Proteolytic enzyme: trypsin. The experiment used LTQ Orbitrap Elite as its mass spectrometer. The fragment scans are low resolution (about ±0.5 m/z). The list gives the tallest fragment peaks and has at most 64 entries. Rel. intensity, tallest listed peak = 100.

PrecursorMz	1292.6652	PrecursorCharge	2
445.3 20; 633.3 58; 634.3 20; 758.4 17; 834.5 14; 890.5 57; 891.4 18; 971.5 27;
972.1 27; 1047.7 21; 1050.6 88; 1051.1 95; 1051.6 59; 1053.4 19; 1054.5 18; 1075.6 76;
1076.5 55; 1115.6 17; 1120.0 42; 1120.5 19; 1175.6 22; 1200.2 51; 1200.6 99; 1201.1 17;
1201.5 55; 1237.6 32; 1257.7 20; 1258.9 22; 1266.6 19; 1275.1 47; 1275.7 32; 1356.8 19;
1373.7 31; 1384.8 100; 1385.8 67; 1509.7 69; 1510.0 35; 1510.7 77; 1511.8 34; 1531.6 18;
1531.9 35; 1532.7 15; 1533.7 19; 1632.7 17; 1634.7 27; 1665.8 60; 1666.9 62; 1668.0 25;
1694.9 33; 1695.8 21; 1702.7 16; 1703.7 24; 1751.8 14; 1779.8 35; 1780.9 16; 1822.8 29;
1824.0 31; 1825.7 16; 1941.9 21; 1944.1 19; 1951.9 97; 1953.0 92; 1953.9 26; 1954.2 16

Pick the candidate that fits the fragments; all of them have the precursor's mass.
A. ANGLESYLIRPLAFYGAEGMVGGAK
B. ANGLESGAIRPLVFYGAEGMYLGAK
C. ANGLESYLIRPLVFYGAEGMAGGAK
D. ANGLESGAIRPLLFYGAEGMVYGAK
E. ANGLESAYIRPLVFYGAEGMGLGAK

Candidate E. Matched b and y ions by option: 4 for A, 3 for B, 4 for C, 3 for D and 19 for E.

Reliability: confident
Assigned peaks: 445.3 = y(5), 633.3 = y(7), 634.3 = y(7) 13C, 890.5 = y(10), 891.4 = y(10) 13C, 971.5 = y(18)++, 1047.7 = a(10), 1050.6 = y(20)++, 1053.4 = y(11), 1075.6 = b(10), 1076.5 = b(10) 13C, 1115.6 = y(21)++, 1200.2 = y(23)++, 1200.6 = y(12), 1356.8 = a(13), 1384.8 = b(13), 1385.8 = b(13) 13C, 1509.7 = y(15), 1531.9 = b(14), 1532.7 = b(14) 13C, 1665.8 = y(16), 1666.9 = y(16) 13C, 1694.9 = b(15), 1695.8 = b(15) 13C, 1751.8 = b(16), 1822.8 = b(17), 1824.0 = b(17) 13C, 1941.9 = y(18), 1951.9 = b(18), 1953.0 = b(18) 13C